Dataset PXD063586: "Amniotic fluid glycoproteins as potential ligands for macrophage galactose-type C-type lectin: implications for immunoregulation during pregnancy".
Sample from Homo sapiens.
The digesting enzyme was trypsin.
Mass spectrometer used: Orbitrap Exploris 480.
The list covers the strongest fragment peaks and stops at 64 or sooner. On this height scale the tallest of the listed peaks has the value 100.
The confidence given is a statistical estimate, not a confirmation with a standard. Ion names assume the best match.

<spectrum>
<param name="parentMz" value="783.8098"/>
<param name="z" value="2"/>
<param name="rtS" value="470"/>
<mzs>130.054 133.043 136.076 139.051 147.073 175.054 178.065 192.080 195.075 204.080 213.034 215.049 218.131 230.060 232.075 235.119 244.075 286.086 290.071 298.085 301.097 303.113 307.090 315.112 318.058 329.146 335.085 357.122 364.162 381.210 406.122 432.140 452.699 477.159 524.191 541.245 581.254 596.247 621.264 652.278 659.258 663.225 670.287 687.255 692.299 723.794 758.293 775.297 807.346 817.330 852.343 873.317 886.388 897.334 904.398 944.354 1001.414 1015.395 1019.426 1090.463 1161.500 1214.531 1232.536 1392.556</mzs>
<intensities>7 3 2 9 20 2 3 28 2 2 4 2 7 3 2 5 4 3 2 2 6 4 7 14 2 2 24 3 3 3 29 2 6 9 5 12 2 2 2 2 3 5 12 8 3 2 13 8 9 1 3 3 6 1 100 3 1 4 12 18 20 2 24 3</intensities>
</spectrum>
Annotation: y3 +YAK = 381.210, y4 +C[Carbamidomethyl] = 541.245, y5 +E = 670.287, y6 +H = 807.346, y7 +P = 904.398, y7^2 = 452.699, y8 +D = 1019.426, y9 +A = 1090.463, y10 +A = 1161.500, y10^2 = 581.254, y11 +A = 1232.536, y12 +C[Carbamidomethyl] = 1392.556, b2 +C[Propionamide]C[Carbamidomethyl] = 335.085, b3 +A = 406.122, b4 +A = 477.159, b6 +AD = 663.225, b8 +PH = 897.334, y5-H2O = 652.278, y7-H2O = 886.388, y8-H2O = 1001.414, y11-H2O = 1214.531, a2 = 307.090, precursor-NH3^2 = 775.297, internal-C[Carbamidomethyl]A-CO = 204.080, internal-C[Carbamidomethyl]A = 232.075, internal-PH = 235.119, internal-C[Carbamidomethyl]AA = 303.113, internal-AAAD = 329.146, internal-PHE = 364.162, internal-PHEC[Carbamidomethyl] = 524.191, internal-PHEC[Carbamidomethyl]Y = 687.255, internal-PHEC[Carbamidomethyl]YA = 758.293, imm. C(cam) = 133.043, imm. Y = 136.076
Top hit: C[Propionamide]C[Carbamidomethyl]AAADPHEC[Carbamidomethyl]YAK
Match probability: 90%
Elemental formula: C63H95N19O22S3
Calculated monoisotopic mass: 1565.6061 Da
Share of listed intensity explained: 71%
Backbone bonds with an ion: 10 of 12
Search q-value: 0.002
Source protein: Albumin (ALB, P02768)
Residues: 384-396
Precursor neutral mass: 1565.605 Da